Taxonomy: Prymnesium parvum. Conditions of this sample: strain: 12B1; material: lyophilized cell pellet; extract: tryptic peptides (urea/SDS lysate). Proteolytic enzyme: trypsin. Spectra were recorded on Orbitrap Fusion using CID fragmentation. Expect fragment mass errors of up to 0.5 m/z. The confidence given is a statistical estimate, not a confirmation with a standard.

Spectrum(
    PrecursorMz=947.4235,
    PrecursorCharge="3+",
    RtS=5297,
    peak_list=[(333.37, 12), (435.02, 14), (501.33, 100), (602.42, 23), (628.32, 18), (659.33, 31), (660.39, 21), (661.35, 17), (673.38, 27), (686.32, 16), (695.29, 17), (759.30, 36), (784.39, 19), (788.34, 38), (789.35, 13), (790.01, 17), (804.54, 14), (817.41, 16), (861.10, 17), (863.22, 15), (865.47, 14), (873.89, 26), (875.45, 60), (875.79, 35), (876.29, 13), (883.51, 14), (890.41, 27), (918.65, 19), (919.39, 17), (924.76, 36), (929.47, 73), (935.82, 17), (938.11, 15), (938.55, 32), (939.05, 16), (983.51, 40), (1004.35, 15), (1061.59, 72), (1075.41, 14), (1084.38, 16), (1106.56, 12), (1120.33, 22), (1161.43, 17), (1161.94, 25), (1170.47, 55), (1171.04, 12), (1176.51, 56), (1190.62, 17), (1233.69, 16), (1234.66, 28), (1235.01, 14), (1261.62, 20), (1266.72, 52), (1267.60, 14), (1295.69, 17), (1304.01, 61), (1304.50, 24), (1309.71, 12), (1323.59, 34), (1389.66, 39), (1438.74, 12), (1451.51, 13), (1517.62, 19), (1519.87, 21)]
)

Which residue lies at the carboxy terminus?
K (lysine).

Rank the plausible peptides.
MGMDLLREEDAQQFDGESDATPAVSK
How sure: firm

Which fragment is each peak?
y3+ (333.37), b4+ (435.02), y5+ (501.33), y6+ (602.42), y7+ (673.38), b12++ (695.29), b13++ (759.30), y8+ (788.34), y8+ isotope (789.35), b7+ (817.41), y9+ (875.45), y17++ (883.51), b15++ (890.41), b16++ (919.39), b8-NH3+ (929.47), y18-H2O++ (939.05), b17++ (983.51), y10+ (1004.35), y11+ (1061.59), b9+ or b19-H2O++ (1075.41), b19++ (1084.38), b20++ (1120.33), b21++ (1170.47), y12+ (1176.51), b10+ (1190.62), b24++ (1304.01), y13+ (1323.59), b12+ (1389.66), b13+ (1517.62)

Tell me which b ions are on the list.
b4, b7, b10, b12, b13, b15, b16, b17, b19, b20, b21 and b24.